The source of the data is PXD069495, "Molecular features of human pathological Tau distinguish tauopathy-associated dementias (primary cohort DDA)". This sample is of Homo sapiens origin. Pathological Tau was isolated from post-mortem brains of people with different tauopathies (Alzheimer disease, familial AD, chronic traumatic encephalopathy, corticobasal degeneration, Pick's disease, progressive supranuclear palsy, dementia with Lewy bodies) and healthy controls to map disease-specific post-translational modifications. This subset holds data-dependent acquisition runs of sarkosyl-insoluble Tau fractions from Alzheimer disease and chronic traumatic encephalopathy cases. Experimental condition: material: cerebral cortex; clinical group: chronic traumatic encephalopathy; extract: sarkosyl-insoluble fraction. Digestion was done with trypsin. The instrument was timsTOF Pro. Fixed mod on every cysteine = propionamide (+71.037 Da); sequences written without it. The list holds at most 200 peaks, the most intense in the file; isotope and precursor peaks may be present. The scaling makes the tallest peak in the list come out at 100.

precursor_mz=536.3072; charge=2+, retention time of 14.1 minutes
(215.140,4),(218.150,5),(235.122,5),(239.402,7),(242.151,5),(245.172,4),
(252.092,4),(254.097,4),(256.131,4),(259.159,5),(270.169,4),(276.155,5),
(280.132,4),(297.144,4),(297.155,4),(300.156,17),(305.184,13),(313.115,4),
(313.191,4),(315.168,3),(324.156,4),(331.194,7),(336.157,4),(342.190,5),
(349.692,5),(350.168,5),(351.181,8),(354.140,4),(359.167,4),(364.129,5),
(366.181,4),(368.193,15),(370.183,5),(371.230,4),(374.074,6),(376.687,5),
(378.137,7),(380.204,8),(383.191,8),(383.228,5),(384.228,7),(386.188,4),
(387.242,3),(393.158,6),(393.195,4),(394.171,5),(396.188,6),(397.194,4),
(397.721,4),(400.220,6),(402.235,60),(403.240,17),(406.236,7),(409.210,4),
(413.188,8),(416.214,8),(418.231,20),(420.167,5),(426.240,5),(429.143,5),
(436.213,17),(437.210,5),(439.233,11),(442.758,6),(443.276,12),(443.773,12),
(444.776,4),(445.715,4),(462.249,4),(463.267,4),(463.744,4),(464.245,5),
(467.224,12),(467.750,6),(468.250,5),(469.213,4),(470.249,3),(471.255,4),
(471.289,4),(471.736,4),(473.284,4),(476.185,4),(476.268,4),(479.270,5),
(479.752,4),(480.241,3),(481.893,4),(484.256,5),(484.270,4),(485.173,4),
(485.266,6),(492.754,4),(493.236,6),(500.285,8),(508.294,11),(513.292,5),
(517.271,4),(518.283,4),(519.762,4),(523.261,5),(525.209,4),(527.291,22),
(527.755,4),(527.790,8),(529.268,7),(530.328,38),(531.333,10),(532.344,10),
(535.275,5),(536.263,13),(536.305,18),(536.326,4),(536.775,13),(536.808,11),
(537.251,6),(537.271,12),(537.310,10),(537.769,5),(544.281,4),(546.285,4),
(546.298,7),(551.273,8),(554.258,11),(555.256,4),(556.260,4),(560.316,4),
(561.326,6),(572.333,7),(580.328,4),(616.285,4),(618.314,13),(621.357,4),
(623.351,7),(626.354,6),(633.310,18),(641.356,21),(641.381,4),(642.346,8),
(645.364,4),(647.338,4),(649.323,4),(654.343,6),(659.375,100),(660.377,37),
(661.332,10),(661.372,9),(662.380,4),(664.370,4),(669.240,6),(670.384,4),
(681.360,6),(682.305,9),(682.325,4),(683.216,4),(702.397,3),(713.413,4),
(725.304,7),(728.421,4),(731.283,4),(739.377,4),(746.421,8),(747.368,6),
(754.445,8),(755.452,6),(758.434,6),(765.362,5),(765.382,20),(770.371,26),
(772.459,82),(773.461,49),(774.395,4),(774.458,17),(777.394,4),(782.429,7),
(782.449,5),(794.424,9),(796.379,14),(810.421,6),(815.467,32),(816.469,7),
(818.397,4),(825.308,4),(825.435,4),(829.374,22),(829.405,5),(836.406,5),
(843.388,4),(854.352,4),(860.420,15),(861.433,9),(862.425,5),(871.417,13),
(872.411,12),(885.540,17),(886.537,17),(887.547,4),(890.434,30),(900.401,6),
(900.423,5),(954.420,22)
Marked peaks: 218.150: y2+ +AK, 305.184: y3+ +S, 402.235: y4+ +P, 530.328: y5+ +K, 659.375: y6+ +E, 772.459: y7+ +I, 885.540: y8+ +I, 443.276: y8++, 300.156: b3+ +GEI, 670.384: b6+ +IEK, 384.228: y4-H2O+, 641.356: y6-H2O+, 642.346: y6-NH3+, 754.445: y7-H2O+, 536.305: precursor++, 256.131: int. PSA, 371.230: int. IEK, 403.240: y4+ isotope, 443.773: y8++ isotope, 531.333: y5+ isotope, 536.808: precursor++ isotope, 537.310: precursor++ 2nd isotope, 660.377: y6+ isotope, 755.452: y7-H2O+ isotope, 773.461: y7+ isotope, 774.458: y7+ 2nd isotope, 886.537: y8+ isotope, 887.547: y8+ 2nd isotope
Match: GEIIEKPSAK
Confidence: confident
Modified residues: none | Theoretical neutral mass: 1070.5972 Da | Precursor error: +2.5 ppm | Backbone bonds with an ion: 7 of 9 | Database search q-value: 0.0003 | From protein: Solute carrier family 12 member 6 (SLC12A6, Q9UHW9) | Precursor neutral mass: 1070.600 Da | Residues the ladder does not order: G1-E2, A9-K10
Apparently also in the isolation window: SITHDIEEK/2 at m/z 536.27, with 276.155: y2+, 439.233: b4+, 518.283: y4+, 554.258: b5+, 633.310: y5+, 770.371: y6+, 871.417: y7+